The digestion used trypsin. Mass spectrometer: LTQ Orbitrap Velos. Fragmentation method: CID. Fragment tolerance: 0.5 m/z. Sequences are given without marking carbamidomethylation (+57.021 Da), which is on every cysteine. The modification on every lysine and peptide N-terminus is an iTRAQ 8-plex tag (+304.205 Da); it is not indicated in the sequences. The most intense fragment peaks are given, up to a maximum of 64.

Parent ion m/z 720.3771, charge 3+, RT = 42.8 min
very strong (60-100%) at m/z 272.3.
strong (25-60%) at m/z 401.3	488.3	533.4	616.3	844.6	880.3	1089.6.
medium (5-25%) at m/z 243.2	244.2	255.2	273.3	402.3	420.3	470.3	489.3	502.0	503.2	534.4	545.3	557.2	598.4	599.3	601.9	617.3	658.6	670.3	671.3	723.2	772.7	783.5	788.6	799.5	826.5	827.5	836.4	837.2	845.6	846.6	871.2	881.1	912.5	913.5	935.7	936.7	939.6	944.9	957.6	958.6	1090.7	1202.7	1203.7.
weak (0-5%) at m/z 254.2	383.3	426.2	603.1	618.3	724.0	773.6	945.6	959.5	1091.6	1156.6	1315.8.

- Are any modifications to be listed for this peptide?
  No, there is none to report.

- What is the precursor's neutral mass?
  The neutral mass is 2158.109 Da, from (m/z − 1.00728) × 3.

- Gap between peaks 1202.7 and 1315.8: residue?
  The gap amounts to 113.1; the matching residue is leucine or isoleucine (L/I) at residue mass 113.1.

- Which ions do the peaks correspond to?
  272.3	y(2) +PR
401.3	y(3) +E
488.3	y(4) +S
616.3	y(5) +Q
844.6	y(7) +EV
957.6	y(8) +L
420.3	b(1) +D
533.4	b(2) +L
788.6	b(5) +PSA
1089.6	b(8) +GDE
545.3	b(8) 2+
1202.7	b(9) +I
601.9	b(9) 2+
1315.8	b(10) +L
658.6	b(10) 2+
723.2	b(11) 2+ +E
772.7	b(12) 2+ +V
836.4	b(13) 2+ +Q
880.3	b(14) 2+ +S
944.9	b(15) 2+ +E
254.2	y(2)-H2O
255.2	y(2)-NH3
383.3	y(3)-H2O
598.4	y(5)-H2O
826.5	y(7)-H2O
939.6	y(8)-H2O
935.7	b(15)-H2O 2+
402.3	y(3) isotope
489.3	y(4) isotope
534.4	b(2) isotope
617.3	y(5) isotope
958.6	y(8) isotope
1090.7	b(8) isotope
1203.7	b(9) isotope

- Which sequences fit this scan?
  DLPSAGDEILEVQSEPR, firm

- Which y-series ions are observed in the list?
  y2, y3, y4, y5, y7 and y8.